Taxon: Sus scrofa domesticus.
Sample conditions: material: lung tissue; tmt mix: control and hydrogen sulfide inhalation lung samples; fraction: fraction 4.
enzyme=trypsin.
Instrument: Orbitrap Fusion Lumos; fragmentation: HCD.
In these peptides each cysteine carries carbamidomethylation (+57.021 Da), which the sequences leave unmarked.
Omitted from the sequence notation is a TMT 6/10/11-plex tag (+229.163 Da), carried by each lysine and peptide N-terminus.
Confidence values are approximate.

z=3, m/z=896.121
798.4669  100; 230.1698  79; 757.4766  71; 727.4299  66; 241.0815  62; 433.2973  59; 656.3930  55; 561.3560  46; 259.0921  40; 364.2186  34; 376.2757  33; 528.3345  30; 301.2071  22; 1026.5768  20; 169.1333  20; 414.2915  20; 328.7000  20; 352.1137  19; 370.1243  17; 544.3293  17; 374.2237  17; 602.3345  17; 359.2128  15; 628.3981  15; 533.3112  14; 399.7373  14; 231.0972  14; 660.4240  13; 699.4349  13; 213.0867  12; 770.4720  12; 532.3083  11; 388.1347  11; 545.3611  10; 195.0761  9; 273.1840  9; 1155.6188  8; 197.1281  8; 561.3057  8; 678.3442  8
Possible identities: {"ALNQAAVEEEEEEEEPVQGK": "99%"}
Modifications: only the fixed ones | Calculated monoisotopic mass: 2685.3387 Da | Matched intensity: 80% | Bond coverage: 13 of 19 | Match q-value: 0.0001 | Protein match: RRP12-like protein (RRP12, A0A0B8RT92) | Organism: Sus scrofa | Order not shown by the fragments: V7-E8
Peaks accounted for:
798.4669  100 = b(6); 230.1698  79 = cleaved tag; 757.4766  71 = y(5); 727.4299  66 = b(5); 241.0815  62 = internal EE-H2O; 433.2973  59 = y(2); 656.3930  55 = b(4); 561.3560  46 = y(3); 259.0921  40 = internal EE; 364.2186  34 = ?; 376.2757  33 = y(1); 528.3345  30 = b(3); 301.2071  22 = b(1); 1026.5768  20 = b(8); 169.1333  20 = internal PV-CO; 414.2915  20 = b(2); 328.7000  20 = ?; 352.1137  19 = ?; 370.1243  17 = internal EEE-H2O; 544.3293  17 = y(3)-NH3; 374.2237  17 = ?; 602.3345  17 = ?; 359.2128  15 = ?; 628.3981  15 = a(4); 533.3112  14 = ?; 399.7373  14 = ?; 231.0972  14 = internal EE-CO; 660.4240  13 = y(4); 699.4349  13 = a(5); 213.0867  12 = ?; 770.4720  12 = a(6); 532.3083  11 = ?; 388.1347  11 = internal EEE; 545.3611  10 = ?; 195.0761  9 = ?; 273.1840  9 = ?; 1155.6188  8 = b(9); 197.1281  8 = internal PV; 561.3057  8 = ?; 678.3442  8 = ?